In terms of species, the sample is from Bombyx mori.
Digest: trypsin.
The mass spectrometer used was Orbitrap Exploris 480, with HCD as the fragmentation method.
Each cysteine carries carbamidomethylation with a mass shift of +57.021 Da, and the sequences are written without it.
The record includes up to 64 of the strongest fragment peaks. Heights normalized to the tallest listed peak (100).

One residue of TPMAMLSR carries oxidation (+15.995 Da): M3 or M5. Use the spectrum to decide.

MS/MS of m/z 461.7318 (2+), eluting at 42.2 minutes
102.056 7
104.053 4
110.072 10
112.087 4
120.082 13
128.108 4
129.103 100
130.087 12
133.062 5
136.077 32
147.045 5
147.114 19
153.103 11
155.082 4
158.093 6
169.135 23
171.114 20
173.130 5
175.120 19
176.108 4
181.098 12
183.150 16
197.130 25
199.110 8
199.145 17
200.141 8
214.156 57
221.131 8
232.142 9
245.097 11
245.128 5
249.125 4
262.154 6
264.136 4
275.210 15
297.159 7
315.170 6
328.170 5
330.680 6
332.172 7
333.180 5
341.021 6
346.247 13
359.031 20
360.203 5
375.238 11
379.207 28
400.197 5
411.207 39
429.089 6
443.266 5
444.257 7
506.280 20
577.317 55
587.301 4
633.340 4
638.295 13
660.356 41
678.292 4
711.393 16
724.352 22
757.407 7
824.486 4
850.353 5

Supporting ion data: y4 at 506.280 and y5 at 577.317. Fit: M3, not M5. Site = M3; peptide = TPM(ox)AMLSR.

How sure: 99%
What each peak is: imm M = 104.053, imm R-NH3 = 112.087, y1-NH3 = 158.093, a2 = 171.114, y1 = 175.120, b2-H2O = 181.098, b2 = 199.110, y2-NH3 = 245.128, y2 = 262.154, y3 = 375.238, y7-CH4SO++ = 379.207, y7++ = 411.207, y4 = 506.280, y5 = 577.317, y6-CH4SO = 660.356, y6 = 724.352, y7-CH4SO = 757.407